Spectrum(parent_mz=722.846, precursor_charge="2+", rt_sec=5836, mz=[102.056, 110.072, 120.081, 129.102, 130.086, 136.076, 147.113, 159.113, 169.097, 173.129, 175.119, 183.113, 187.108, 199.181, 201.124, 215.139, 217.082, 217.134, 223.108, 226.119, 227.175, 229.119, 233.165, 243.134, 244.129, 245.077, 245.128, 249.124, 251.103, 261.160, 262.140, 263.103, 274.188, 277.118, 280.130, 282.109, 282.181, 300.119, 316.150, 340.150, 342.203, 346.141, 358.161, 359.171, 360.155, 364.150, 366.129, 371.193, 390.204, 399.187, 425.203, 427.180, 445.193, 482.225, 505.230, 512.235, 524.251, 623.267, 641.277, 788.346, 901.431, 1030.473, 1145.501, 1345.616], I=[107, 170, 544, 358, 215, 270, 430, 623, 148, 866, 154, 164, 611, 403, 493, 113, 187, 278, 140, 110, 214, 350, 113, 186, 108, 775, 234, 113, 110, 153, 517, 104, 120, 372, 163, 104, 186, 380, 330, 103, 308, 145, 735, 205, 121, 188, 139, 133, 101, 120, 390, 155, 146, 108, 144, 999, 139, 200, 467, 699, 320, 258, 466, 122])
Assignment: VSIDELFESYDK (0.99)
Calculated mass: 1443.6769 Da | Cleavages seen: 11 of 11 | Protein match: Probable branched-chain-amino-acid aminotransferase (ilvE, P63512) | Taxon: Staphylococcus aureus | Residues whose order the peaks leave open: none
Interpreted peaks: 102.056 (E immonium) | 120.081 (F immonium) | 129.102 (y1-H2O) | 130.086 (y1-NH3) | 136.076 (Y immonium) | 147.113 (y1) | 159.113 (a2) | 169.097 (b2-H2O) | 173.129 (int SI-CO) | 183.113 (int SI-H2O) | 187.108 (b2) | 201.124 (int SI) | 215.139 (int EL-CO) | 217.082 (int ES) | 223.108 (int SY-CO) | 229.119 (int ID) | 233.165 (int LF-CO) | 243.134 (int EL) | 244.129 (y2-H2O) | 245.077 (int DE) | 249.124 (int FE-CO) | 251.103 (int SY) | 261.160 (int LF) | 262.140 (y2) | 277.118 (int FE) | 282.181 (b3-H2O) | 316.150 (int SID) | 340.150 (int IDE-H2O) | 346.141 (int FES-H2O) | 358.161 (int IDE) | 364.150 (int FES) | 366.129 (int SYD) | 390.204 (int ELF) | 425.203 (y3) | 445.193 (int SIDE) | 505.230 (int DELF) | 512.235 (y4) | 623.267 (y5-H2O) | 641.277 (y5) | 788.346 (y6) | 901.431 (y7) | 1030.473 (y8) | 1145.501 (y9) | 1345.616 (y11)

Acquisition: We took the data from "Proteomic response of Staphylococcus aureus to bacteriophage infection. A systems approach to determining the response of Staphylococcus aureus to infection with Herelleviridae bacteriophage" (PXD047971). Organism of origin: Staphylococcus aureus. Protein cleavage by trypsin. Acquired on Q Exactive HF.